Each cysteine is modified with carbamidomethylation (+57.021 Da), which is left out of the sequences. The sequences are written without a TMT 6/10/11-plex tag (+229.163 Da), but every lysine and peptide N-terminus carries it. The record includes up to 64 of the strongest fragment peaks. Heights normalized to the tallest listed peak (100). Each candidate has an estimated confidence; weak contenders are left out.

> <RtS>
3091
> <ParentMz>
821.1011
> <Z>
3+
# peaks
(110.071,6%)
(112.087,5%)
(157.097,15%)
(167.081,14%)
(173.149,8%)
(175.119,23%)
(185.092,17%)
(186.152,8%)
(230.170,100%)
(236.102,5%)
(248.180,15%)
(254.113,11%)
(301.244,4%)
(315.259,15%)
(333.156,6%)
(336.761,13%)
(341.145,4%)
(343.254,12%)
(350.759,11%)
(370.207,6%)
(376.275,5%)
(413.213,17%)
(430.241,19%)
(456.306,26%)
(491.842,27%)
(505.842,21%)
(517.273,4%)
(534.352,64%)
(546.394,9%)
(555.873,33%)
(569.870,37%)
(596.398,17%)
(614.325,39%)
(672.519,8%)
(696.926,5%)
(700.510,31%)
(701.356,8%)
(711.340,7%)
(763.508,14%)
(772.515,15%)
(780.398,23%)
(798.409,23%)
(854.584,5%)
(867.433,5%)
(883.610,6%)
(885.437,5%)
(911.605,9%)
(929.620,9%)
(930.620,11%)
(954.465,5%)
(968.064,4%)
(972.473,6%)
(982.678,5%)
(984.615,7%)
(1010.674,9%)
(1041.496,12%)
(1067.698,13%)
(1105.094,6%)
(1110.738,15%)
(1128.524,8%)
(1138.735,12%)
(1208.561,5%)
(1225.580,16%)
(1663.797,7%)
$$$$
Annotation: 175.12 is y(1); 430.24 is y(4); 517.27 is y(5); 614.33 is y(6); 701.36 is y(7); 798.41 is y(8); 885.44 is y(9); 972.47 is y(10); 343.25 is b(1); 700.51 is b(2); 350.76 is b(2)++; 854.58 is b(4); 911.61 is b(5); 456.31 is b(5)++; 1010.67 is b(6); 505.84 is b(6)++; 1067.70 is b(7); 534.35 is b(7)++; 1138.74 is b(8); 569.87 is b(8)++; 413.21 is y(4)-NH3; 780.40 is y(8)-H2O; 867.43 is y(9)-H2O; 954.47 is y(10)-H2O; 1041.50 is y(11)-H3PO4; 1128.52 is y(12)-H3PO4; 1225.58 is y(13)-H3PO4; 1663.80 is y(19)-H3PO4; 315.26 is a(1); 672.52 is a(2); 883.61 is a(5); 982.68 is a(6); 1110.74 is a(8); 157.10 is int. GV; 167.08 is int. PS-H2O; 185.09 is int. PS; 112.09 is imm R-NH3; 230.17 is tag ion
Proposed peptide: LKPGGVGAPSS[+79.9663]SSPSPSPSAR (possible, 55%); or LKPGGVGAPSSSS[+79.9663]PSPSPSAR (unlikely, 20%); or LKPGGVGAPSSS[+79.9663]SPSPSPSAR (unlikely, 15%); or LKPGGVGAPS[+79.9663]SSSPSPSPSAR (unlikely, 5%)
Organism: Homo sapiens
Precursor neutral mass: 2460.281 Da

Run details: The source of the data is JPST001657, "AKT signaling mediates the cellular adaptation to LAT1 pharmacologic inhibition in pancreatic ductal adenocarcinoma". Organism(s): Homo sapiens. Cleavage enzyme: trypsin. Mass spectrometer used: Q Exactive.